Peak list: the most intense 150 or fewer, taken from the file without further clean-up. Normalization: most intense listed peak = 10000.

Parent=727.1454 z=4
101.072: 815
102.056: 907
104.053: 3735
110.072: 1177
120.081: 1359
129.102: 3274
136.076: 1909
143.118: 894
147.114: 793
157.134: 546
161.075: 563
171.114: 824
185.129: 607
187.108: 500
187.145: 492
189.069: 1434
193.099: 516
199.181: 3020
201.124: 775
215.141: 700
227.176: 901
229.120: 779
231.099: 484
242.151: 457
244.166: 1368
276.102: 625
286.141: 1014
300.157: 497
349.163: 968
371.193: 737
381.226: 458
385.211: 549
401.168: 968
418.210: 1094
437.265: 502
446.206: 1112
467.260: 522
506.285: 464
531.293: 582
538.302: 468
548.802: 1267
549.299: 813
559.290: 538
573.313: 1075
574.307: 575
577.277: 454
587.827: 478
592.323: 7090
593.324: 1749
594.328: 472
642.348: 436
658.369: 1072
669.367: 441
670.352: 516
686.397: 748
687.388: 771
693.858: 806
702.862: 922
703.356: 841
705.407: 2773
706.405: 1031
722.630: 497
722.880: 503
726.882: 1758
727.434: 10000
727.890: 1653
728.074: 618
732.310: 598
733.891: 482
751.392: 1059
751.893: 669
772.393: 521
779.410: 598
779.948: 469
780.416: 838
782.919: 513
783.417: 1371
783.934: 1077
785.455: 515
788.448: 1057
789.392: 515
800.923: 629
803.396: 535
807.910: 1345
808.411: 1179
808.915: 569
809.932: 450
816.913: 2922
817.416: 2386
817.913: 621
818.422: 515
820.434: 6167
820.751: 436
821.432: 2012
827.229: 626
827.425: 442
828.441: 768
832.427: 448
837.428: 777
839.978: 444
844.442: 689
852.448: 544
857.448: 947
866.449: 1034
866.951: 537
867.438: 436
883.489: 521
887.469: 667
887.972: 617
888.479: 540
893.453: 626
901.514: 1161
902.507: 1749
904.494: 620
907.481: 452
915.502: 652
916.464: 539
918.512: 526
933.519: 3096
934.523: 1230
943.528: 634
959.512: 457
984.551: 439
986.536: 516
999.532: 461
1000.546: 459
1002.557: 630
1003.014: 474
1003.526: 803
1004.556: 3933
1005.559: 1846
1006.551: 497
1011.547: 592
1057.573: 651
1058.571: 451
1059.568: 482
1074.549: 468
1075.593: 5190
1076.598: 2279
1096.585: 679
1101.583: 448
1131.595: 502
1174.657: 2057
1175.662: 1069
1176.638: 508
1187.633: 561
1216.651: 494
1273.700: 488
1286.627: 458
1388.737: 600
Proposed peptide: MGSGIIKTITETDGLDVVAAIDIPNHPK
Probability: 0.99
Alternatives: none
Modifications: none | Explained intensity: 65% | Neutral mass: 2904.552 Da | Order not shown by the fragments: M1-G2, G4-I5, T12-D13, P24-N25
Identified fragments: Imm-E (102.056); Imm-M (104.053); Imm-H (110.072); y1-H2O (129.102); int GI-CO (143.118); y1 (147.114); int AI-CO (157.134); a2 (161.075); int GI (171.114); int AI (185.129); int TI-CO (187.145); b2 (189.069); int II-CO (199.181); int LD-CO (201.124); int TI (215.141); int II (227.176); int LD (229.120); int TE (231.099); int VAA (242.151); y2 (244.166); b3 (276.102); int DGL (286.141); int AID (300.157); int PNH (349.163); int AAID (371.193); y3 (381.226); int GLDV (385.211); int DGLD (401.168); a5 (418.210); b5 (446.206); y8++ (467.260); y10++ (538.302); b6 (559.290); y11++ (587.827); y5 (592.323); y5 M+1 (593.324); y5 M+2 (594.328); y25++++ (658.369); b7-H2O (669.367); b7-NH3 (670.352); b7 (687.388); b14-H2O++ (693.858); b14++ (702.862); y6 (705.407); y6 M+1 (706.405); prec-H2O++++ (722.630); prec-NH3++++ (722.880); y15++ (779.948); b8 (788.448); y7-NH3 (803.396); b16-H2O++ (807.910); b16-H2O++ M+1 (808.411); b16-H2O++ M+2 (808.915); b16++ (816.913); b16++ M+1 (817.416); b16++ M+2 (817.913); b16++ M+3 (818.422); y7 (820.434); y7 M+1 (821.432); y16-H2O++ (828.441); b17-H2O++ (857.448); b17++ (866.449); b17++ M+1 (866.951); b9 (901.514); b18-NH3++ (907.481); y8-H2O (915.502); y8 (933.519); y8 M+1 (934.523); b10-H2O (984.551); y9-H2O (986.536); b10 (1002.557); y19++ (1003.014); y9 (1004.556); y9 M+1 (1005.559); y10-H2O (1057.573); y10-H2O M+1 (1058.571); y20++ (1059.568); y10 (1075.593); y10 M+1 (1076.598); y21-NH3++ (1101.583); b11 (1131.595); y11 (1174.657); y11 M+1 (1175.662); y13 (1388.737)

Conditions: Species in the dataset: Nitratidesulfovibrio vulgaris str. Hildenborough and Methanococcus maripaludis S2. Conditions of this sample: treatment: monoculture; material: whole cells; medium: CCMA medium, anaerobic, 37 °C; time: stationary phase. The protein sample was treated with trypsin for digestion. Measured on Orbitrap Exploris 480 (HCD).